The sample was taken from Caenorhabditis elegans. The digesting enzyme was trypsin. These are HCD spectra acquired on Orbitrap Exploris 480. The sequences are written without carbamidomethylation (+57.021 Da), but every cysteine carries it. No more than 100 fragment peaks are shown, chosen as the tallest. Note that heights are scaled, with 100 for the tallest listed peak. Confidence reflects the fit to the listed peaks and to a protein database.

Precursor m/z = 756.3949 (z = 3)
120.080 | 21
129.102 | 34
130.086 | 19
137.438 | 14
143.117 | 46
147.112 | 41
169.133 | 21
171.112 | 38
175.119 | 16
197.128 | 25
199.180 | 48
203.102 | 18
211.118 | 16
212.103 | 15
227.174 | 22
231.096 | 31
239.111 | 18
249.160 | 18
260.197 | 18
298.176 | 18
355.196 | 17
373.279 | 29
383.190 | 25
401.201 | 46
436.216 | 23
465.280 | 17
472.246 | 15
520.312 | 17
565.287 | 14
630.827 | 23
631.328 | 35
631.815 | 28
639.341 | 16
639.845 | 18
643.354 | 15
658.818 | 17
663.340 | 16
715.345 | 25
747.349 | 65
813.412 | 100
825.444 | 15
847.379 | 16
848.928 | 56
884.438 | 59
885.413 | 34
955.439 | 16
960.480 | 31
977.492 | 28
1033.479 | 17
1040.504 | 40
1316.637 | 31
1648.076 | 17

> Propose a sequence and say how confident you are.
AVTEVAAPVIFEGVHPVDSSSR, 99%

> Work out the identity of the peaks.
* 120.080 = imm F
* 143.117 = a2
* 169.133 = PV-CO internal
* 171.112 = b2
* 175.119 = y1
* 197.128 = PV internal
* 203.102 = TE-CO internal
* 231.096 = TE internal
* 383.190 = b4-H2O
* 401.201 = b4
* 436.216 = y4
* 658.818 = y12^2+
* 715.345 = y13^2+
* 747.349 = y7
* 813.412 = y15^2+
* 848.928 = y16^2+
* 884.438 = y8
* 1040.504 = y10
* 1316.637 = y12